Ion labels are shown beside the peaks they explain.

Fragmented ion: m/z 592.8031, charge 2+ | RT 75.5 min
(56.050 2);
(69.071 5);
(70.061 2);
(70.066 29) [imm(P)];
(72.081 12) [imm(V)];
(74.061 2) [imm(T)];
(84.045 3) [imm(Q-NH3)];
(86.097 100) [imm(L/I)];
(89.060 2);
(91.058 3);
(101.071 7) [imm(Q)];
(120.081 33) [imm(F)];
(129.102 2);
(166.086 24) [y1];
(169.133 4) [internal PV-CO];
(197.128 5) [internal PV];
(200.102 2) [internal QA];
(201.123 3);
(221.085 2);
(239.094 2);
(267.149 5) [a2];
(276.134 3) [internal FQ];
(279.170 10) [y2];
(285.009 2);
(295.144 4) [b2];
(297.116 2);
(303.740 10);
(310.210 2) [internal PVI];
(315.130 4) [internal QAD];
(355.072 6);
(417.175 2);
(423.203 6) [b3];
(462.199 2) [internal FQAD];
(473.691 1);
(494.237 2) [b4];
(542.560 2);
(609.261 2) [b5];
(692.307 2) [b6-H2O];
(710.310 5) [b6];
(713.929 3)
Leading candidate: FFQADTPVIF
Est. probability: 0.99
Monoisotopic mass: 1183.5914 Da | Cleavages seen: 7 of 9 | Source protein: Phosphoketolase (FTRO_0080320, A0A3F3H105) | Species: Fructobacillus tropaeoli | Precursor neutral mass: 1183.592 Da | Order taken from the database: P7-V8

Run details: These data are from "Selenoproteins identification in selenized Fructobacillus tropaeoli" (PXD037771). Derived from Fructobacillus tropaeoli. Sample details: strain: CRL 2034; material: cell-free extract; medium: MRSf; time: 24 h growth; extract: size-exclusion chromatography selenium peak fraction, trypsin digest. Enzyme: trypsin. How were the spectra acquired? On Q Exactive HF, using HCD.